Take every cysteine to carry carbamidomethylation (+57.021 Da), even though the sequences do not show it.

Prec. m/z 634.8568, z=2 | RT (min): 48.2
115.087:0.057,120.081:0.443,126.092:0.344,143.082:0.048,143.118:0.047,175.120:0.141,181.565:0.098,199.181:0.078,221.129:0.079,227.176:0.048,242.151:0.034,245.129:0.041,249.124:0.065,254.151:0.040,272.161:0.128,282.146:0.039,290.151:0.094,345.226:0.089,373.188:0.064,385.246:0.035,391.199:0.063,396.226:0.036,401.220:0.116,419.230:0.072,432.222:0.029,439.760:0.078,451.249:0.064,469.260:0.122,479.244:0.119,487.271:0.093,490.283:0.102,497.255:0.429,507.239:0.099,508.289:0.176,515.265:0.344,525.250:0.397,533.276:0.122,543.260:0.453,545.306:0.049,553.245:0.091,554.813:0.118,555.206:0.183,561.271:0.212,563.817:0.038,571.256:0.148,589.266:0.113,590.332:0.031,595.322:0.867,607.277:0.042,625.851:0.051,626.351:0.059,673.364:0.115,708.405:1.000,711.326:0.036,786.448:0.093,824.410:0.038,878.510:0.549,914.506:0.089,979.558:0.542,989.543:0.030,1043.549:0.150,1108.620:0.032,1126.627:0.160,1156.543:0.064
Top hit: AAFTK(ac)LSYK(ac)R
Estimated probability: 0.90
Other possibilities: none close
Modifications: acetylation on K5 and acetylation on K9
Elemental formula: C59H93N15O16
Precursor error: +5.2 ppm
Observed mass: 1267.699 Da
Order not shown by the fragments: none
Explained peaks:
mz,ion
708.405,y5
595.322,y4
878.510,y6
979.558,y7
120.081,imm(F)
126.092,imm(K(ac)-NH3)
508.289,y3
1126.627,y8
175.120,y1
272.161,internal-TK(ac)
554.813,y8-H2O(2+)
401.220,internal-FTK(ac)-H2O
490.283,y7(2+)
290.151,b3
345.226,y2
221.129,internal-FT-CO
439.760,y6(2+)
419.230,internal-FTK(ac)
249.124,internal-FT
373.188,b4-H2O
391.199,b4
626.351,parent-H2O(2+) M+1
115.087,a2
625.851,parent-H2O(2+)
143.082,b2
143.118,imm(K(ac))
254.151,internal-TK(ac)-H2O
563.817,y8(2+)
385.246,internal-TK(ac)L
1108.620,y8-H2O
590.332,y9-H2O(2+)

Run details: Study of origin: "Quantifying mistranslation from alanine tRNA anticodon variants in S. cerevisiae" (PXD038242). Sampled organism(s): Saccharomyces cerevisiae. Experimental condition: material: cells; medium: medium lacking leucine and uracil. The proteins underwent trypsin digestion. Acquisition: HCD on Orbitrap Eclipse.